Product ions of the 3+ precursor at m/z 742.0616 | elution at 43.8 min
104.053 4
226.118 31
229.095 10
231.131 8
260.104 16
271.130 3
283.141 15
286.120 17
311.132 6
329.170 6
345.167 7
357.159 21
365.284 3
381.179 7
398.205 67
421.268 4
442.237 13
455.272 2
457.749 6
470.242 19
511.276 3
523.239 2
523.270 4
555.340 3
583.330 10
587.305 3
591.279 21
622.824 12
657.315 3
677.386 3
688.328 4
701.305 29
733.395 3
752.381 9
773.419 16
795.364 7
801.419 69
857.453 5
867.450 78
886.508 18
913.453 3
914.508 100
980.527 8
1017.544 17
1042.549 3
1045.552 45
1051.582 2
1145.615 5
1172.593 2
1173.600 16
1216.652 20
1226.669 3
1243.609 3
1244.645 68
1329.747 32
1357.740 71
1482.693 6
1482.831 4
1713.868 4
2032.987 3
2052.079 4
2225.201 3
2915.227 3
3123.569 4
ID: MRMATPLLMQALPMGALPQGP
Conf.: 0.99
Mass error: +10.3 ppm | Protein match: HLA class II histocompatibility antigen gamma chain (CD74, P04233) | Location: 107-127 | Organism: Homo sapiens | Precursor neutral mass: 2223.163 Da | Residues whose order the peaks leave open: M1-T5, P13-A16, P18-Q19, G20-P21
Explained peaks: 398.205 = y4, 511.276 = y5, 867.450 = y9, 980.527 = y10, 1051.582 = y11, 591.279 = b5, 688.328 = b6, 801.419 = b7, 914.508 = b8, 457.749 = b8++, 1045.552 = b9, 523.270 = b9++, 1173.600 = b10, 587.305 = b10++, 1244.645 = b11, 622.824 = b11++, 1357.740 = b12, 1713.868 = b16, 857.453 = b16++, 2052.079 = b19, 283.141 = y3-H2O, 381.179 = y4-NH3, 271.130 = b2-NH3, 1226.669 = b11-H2O, 1017.544 = b19-H2O++, 773.419 = a7, 886.508 = a8, 1145.615 = a10, 1216.652 = a11, 1329.747 = a12, 226.118 = internal PQ, 260.104 = internal MQ, 286.120 = internal PMG, 357.159 = internal PMGA, 455.272 = internal PLLM, 470.242 = internal PMGAL, 583.330 = internal PLLMQ, 104.053 = M immonium

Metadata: The sample was taken from Homo sapiens. Sample conditions: run type: fraction series; strain: IHW09023; material: HLA-homozygous B lymphoblastoid cells; medium: RPMI with 15% fetal bovine serum and sodium pyruvate; extract: HLA-DQ-bound peptides (SPVL3 antibody affinity eluate); fraction: RP-HPLC fraction 27. No protease digestion was performed before the peptides were measured. Acquisition was done on TripleTOF 5600.